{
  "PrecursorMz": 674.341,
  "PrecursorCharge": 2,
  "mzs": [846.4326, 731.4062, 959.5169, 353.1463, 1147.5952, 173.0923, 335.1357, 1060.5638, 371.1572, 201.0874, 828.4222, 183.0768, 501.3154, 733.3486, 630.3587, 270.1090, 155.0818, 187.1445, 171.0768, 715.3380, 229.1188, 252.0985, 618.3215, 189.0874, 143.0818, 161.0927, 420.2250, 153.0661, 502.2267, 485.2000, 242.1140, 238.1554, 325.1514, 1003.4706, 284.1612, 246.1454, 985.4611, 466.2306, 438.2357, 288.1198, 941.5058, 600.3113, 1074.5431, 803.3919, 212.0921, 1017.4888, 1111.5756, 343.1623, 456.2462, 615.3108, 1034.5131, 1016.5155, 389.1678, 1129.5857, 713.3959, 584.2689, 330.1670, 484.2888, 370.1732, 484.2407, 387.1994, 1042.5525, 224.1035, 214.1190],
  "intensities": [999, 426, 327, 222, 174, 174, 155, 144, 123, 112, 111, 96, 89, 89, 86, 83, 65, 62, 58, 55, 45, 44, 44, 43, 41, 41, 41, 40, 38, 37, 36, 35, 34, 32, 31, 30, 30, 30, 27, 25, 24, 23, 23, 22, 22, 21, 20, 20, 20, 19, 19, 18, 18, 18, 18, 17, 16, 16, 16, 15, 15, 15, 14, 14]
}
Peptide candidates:
- EASTIDTERVNL [0.99]
PTMs: none
Chemical formula: C55H94N16O23
Monoisotopic mass: 1346.6678 Da
Matched intensity: 72%
Bond coverage: 9 of 11
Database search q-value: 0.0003
Protein match: Cytochrome b-c1 complex subunit 1, mitochondrial (ucr-1, P98080)
Order not shown by the fragments: E1-A2, N11-L12
Assigned peaks: 161.0927 int(ST-CO), 171.0768 int(ST-H2O), 173.0923 a2, 183.0768 b2-H2O, 189.0874 int(ST), 201.0874 b2, 214.1190 int(VN), 229.1188 y2-NH3, 246.1454 y2, 270.1090 b3-H2O, 288.1198 b3, 330.1670 int(TID), 371.1572 b4-H2O, 387.1994 int(TER), 389.1678 b4, 484.2407 b5-H2O, 484.2888 y4-NH3, 501.3154 y4, 502.2267 int(DTER), 630.3587 y5, 713.3959 y6-H2O, 731.4062 y6, 828.4222 y7-H2O, 846.4326 y7, 941.5058 y8-H2O, 959.5169 y8, 985.4611 b9-H2O, 1003.4706 b9, 1042.5525 y9-H2O, 1060.5638 y9, 1129.5857 y10-H2O, 1147.5952 y10

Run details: Derived from Caenorhabditis elegans. Experimental condition: strain: syp-4::ha(ie29); gfp::cosa-1(meIs8); genotype: HA-tagged SYP-4, GFP-tagged COSA-1; material: meiotic nuclei from germline; time: young adult (48 hours after L1); medium: peptone-enriched nematode growth medium with E. coli OP50; treatment: bait: anti-HA antibody (SYP-4::HA); extract: anti-HA immunoprecipitation, in-gel digestion. Digestion enzyme: chymotrypsin.